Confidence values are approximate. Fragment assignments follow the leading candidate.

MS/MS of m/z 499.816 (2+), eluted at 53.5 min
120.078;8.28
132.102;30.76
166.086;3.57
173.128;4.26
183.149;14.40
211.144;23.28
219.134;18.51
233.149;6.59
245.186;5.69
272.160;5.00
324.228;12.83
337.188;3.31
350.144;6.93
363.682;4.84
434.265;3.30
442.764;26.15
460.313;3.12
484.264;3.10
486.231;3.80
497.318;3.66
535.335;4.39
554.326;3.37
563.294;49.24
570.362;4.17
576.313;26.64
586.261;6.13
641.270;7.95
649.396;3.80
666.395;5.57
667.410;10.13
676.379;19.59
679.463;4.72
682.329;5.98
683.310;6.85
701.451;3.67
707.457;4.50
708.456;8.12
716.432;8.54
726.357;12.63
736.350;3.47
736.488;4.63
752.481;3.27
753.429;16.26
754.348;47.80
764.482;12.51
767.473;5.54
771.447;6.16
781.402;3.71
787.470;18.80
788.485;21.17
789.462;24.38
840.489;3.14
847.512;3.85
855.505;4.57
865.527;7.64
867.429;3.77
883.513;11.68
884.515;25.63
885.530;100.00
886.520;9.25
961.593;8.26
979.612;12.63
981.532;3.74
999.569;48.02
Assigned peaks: [(132.102, "y1 +L"), (219.134, "y2 +S"), (460.313, "y4 +KL"), (701.451, "y6 +LQ"), (788.485, "y7 +S"), (885.530, "y8 +P"), (211.144, "b2 +LP"), (667.410, "b6"), (434.265, "b8++ +LS"), (570.362, "y5-H2O"), (771.447, "y7-NH3"), (649.396, "b6-H2O"), (183.149, "a2"), (554.326, "int(PSLQK)")]
Candidates, best first:
1. LPSLQKLSL [0.95]
Mods: none | Calculated monoisotopic mass: 997.6172 Da | Intensity explained: 31% | Backbone bonds with an ion: 7 of 8 | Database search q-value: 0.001 | Observed mass: 997.617 Da

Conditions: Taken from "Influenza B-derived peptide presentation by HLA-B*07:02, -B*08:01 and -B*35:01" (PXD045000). The sample originates from Homo sapiens. Conditions of this sample: strain: C1R.B*07:02; material: B-lymphoblastoid cells; genotype: transfected with HLA-B*07:02; treatment: uninfected; extract: HLA class I peptides immunopurified with W6/32 antibody; fraction: pool 5. Note that the peptides were measured with no protease digestion. The experiment used Q Exactive as its mass spectrometer.